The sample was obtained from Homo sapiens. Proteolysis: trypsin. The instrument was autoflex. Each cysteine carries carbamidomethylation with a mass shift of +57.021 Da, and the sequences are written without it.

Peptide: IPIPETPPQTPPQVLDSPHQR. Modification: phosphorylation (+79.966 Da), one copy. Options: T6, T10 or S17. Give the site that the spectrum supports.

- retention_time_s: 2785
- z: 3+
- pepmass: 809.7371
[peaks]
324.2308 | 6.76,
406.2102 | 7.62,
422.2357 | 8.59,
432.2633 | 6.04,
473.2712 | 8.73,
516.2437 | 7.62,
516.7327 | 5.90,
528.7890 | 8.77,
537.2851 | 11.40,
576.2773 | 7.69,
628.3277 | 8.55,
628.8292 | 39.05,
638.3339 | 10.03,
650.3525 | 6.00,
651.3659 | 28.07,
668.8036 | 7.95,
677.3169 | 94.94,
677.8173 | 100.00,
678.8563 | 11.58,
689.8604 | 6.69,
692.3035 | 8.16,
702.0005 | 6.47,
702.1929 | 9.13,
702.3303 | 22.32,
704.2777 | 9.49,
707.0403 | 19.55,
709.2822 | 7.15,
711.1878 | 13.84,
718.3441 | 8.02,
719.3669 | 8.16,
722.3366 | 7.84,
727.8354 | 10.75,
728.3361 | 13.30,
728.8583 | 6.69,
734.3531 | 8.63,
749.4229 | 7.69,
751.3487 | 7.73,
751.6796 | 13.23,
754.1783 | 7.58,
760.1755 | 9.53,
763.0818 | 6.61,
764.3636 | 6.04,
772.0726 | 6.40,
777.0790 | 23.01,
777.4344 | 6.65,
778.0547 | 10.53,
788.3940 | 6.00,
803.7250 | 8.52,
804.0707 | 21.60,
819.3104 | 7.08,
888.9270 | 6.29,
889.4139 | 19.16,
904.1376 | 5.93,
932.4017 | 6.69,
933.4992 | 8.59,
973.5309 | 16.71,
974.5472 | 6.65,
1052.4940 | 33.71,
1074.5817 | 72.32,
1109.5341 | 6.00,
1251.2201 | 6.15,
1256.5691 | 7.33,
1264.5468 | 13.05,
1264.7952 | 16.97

The ions y11++ at 677.3169, y5 at 704.2777 and b10 at 1074.5817 fit S17 and not T10. Evidence: b6 at 651.3659, y11++ at 677.3169 and b10 at 1074.5817. Fits S17. Does not fit T6. The position is S17, as in IPIPETPPQTPPQVLDS(+79.97)PHQR.

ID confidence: almost certain, 99%
Marked peaks:
677.8173 y11++ 13C
677.3169 y11++
1074.5817 b10
1052.4940 y18++
651.3659 b6
777.0790 p-H3PO4+++
804.0707 p-NH3+++
973.5309 b9
728.3361 y12++ 13C
678.8563 y12-H3PO4++
537.2851 y4
727.8354 y12++
704.2777 y5
422.2357 internal-PPQV
933.4992 y8-H3PO4
628.3277 y11-H3PO4++
803.7250 p-H2O+++
668.8036 y11-NH3++
516.2437 y8++
1256.5691 y10
819.3104 y6
324.2308 b3
932.4017 y7
702.0005 y18+++
888.9270 y15++
650.3525 internal-PPQVLD